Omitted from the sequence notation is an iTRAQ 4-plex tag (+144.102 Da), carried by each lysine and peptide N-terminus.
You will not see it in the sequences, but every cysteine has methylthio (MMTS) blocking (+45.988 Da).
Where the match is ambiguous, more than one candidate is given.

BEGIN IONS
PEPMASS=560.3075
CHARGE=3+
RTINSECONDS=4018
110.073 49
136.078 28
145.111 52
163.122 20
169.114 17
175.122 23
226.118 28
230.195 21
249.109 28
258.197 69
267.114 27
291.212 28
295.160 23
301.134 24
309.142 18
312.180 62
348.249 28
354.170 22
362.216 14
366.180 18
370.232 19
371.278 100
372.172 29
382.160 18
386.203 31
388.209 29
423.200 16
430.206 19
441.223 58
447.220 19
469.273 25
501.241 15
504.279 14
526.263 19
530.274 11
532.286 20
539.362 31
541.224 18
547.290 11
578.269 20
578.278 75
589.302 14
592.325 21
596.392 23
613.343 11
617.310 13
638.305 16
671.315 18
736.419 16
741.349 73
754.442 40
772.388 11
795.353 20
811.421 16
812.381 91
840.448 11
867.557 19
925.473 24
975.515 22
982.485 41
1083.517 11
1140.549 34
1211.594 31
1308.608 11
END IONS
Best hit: LIPAGTGLAYHEHR, 99%
PTMs: only the fixed ones
Calculated monoisotopic mass: 1677.9073 Da
Error: -3.9 ppm
Intensity explained: 54%
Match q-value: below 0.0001
Protein: DNA-directed RNA polymerase subunit beta' (rpoC, A0A179B8W5)
Residues: 1343-1356
Neutral mass: 1677.901 Da
Fragment annotation:
110.073,H immonium
136.078,Y immonium
145.111,tag ion
175.122,y1
226.118,int(PAG)
230.195,a1
258.197,b1
312.180,y2
371.278,b2
441.223,y3
539.362,b4
578.278,y4
596.392,b5
741.349,y5
795.353,y6-NH3
812.381,y6
867.557,b8
925.473,y7
982.485,y8
1083.517,y9
1140.549,y10
1211.594,y11

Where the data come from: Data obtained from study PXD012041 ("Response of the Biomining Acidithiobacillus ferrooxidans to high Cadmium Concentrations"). Sample: Acidithiobacillus ferrooxidans ATCC 53993. Conditions of this sample: strain: ATCC 53993; material: cells; itraq mix: control (114), adapted to 100 mM CdSO4 (115), 60 min shock in 75 mM CdSO4 (116). Proteins were subjected to digestion with trypsin. Acquired on TripleTOF 5600.